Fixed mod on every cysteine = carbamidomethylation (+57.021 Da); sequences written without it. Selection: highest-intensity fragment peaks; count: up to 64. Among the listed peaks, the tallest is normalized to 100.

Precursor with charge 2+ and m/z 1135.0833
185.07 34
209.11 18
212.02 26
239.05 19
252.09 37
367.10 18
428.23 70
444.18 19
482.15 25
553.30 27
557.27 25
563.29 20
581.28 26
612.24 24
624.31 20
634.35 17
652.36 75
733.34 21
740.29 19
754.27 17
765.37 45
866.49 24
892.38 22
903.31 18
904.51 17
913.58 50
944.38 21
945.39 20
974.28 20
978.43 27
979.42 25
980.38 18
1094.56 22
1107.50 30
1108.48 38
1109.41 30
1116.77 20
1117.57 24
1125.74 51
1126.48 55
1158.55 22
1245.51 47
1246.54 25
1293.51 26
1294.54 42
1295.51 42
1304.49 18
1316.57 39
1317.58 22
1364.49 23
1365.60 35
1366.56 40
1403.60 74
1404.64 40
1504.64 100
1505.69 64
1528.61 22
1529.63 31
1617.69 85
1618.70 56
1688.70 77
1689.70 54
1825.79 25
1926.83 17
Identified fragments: 212.02 b3-H2O+ | 428.23 y4+ | 444.18 b5+ | 553.30 a6+ | 557.27 y5+ | 563.29 b6-H2O+ | 581.28 b6+ | 624.31 a7+ | 634.35 b7-H2O+ | 652.36 b7+ | 765.37 b8+ | 866.49 b9+ | 913.58 y17++ | 944.38 y8+ | 1126.48 p-H2O++ | 1158.55 y10+ | 1245.51 y11+ | 1246.54 y11+ 13C | 1316.57 y12+ | 1317.58 y12+ 13C | 1403.60 y13+ | 1404.64 y13+ 13C | 1504.64 y14+ | 1505.69 y14+ 13C | 1617.69 y15+ | 1618.70 y15+ 13C | 1688.70 y16+ | 1689.70 y16+ 13C | 1825.79 y17+ | 1926.83 y18+
Proposed peptides: {"GTAITHALTSASTLCQVEPVGR": "99%"}
PTMs: only the fixed ones | Formula: C95H161N29O33S | From protein: DnaJ homolog subfamily C member 2 (DNAJC2, Q99543) | Neutral mass: 2268.152 Da | Order not fixed by the main ion series: G1-I4, T13-L14, C15-V17, P19-R22

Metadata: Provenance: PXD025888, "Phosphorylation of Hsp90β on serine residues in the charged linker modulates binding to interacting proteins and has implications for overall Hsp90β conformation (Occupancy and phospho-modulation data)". Biological source: Homo sapiens. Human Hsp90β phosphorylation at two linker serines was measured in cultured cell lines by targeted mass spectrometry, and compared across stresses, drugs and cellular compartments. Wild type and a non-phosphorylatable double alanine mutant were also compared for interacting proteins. Recorded on Orbitrap Fusion. Fragment masses are of low resolution, good to about 0.5 m/z.